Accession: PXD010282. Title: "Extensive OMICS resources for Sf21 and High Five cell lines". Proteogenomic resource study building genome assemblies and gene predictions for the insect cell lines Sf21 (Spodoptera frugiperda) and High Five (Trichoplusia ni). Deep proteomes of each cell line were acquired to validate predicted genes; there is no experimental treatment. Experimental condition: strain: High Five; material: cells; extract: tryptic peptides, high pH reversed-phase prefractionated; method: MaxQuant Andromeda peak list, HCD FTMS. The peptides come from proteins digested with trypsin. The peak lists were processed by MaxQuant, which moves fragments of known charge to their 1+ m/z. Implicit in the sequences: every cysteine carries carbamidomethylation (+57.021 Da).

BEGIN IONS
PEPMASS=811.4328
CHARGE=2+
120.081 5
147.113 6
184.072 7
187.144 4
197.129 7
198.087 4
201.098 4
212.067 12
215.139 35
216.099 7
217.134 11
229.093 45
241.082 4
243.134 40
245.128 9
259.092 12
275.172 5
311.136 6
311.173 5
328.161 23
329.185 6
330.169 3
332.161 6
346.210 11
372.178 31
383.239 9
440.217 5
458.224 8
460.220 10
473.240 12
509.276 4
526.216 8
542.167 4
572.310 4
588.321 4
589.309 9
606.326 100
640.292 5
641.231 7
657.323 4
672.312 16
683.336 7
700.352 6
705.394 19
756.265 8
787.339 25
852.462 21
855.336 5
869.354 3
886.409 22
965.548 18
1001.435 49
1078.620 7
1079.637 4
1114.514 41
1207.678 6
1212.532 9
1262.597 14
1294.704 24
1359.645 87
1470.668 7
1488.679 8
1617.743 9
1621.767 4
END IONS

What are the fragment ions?
147.113 [y(1) +K], 275.172 [y(2) +Q], 346.210 [y(3) +A], 509.276 [y(4) +Y], 606.326 [y(5) +P], 705.394 [y(6) +V], 852.462 [y(7) +F], 965.548 [y(8) +L], 1207.678 [y(10) +EL], 1294.704 [y(11) +S], 229.093 [b(2) +NN], 328.161 [b(3) +V], 657.323 [b(6) +SEL], 329.185 [y(3)-NH3], 212.067 [b(2)-NH3], 311.136 [b(3)-NH3], 640.292 [b(6)-NH3], 201.098 [a(2)], 330.169 [int. SEL], 332.161 [int. PYA], 460.220 [int. PYAQ], 120.081 [imm(F)]

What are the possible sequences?
NNVSELLFVPYAQK (near certain, 99%)